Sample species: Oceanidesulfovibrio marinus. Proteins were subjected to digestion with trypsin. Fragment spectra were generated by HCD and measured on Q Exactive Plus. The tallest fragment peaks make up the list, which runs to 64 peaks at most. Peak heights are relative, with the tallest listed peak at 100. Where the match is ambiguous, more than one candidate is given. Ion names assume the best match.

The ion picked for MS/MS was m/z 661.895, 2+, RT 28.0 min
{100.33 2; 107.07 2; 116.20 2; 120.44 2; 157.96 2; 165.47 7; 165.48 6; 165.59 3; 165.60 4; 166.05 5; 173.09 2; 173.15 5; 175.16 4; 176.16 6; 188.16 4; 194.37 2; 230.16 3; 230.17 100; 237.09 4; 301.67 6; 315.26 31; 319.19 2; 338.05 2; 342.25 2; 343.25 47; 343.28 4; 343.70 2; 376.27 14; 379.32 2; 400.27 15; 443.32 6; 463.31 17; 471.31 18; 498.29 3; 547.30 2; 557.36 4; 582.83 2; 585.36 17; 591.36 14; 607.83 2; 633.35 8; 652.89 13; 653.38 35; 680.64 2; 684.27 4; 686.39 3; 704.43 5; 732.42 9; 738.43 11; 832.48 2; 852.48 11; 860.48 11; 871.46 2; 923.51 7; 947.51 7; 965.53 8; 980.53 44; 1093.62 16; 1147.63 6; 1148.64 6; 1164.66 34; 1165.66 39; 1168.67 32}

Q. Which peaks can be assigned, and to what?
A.
- 376.27: y1 +K[TMT6plex]
- 463.31: y2 +S
- 591.36: y3 +Q
- 738.43: y4 +F
- 852.48: y5 +N
- 923.51: y6 +A
- 980.53: y7 +G
- 343.25: b1 +[TMT6plex]-I
- 400.27: b2 +G
- 471.31: b3 +A
- 585.36: b4 +N
- 732.42: b5 +F
- 860.48: b6 +Q
- 947.51: b7 +S
- 315.26: a1
- 443.32: a3
- 557.36: a4
- 704.43: a5
- 832.48: a6
- 652.89: prec-H2O²⁺
- 653.38: prec-NH3²⁺
- 230.17: cleaved tag

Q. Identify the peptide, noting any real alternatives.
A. [TMT6plex]-IGANFQSK[TMT6plex] [very strong, 99%]

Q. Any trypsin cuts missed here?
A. Missed sites: 0.

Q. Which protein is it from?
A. siroheme decarboxylase (DQK91_00255, A0A6P1ZLL4), residues 53 to 60.

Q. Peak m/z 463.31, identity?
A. m/z 463.31 is labelled y2, which refers to the last 2 residues (SK), charge 1+.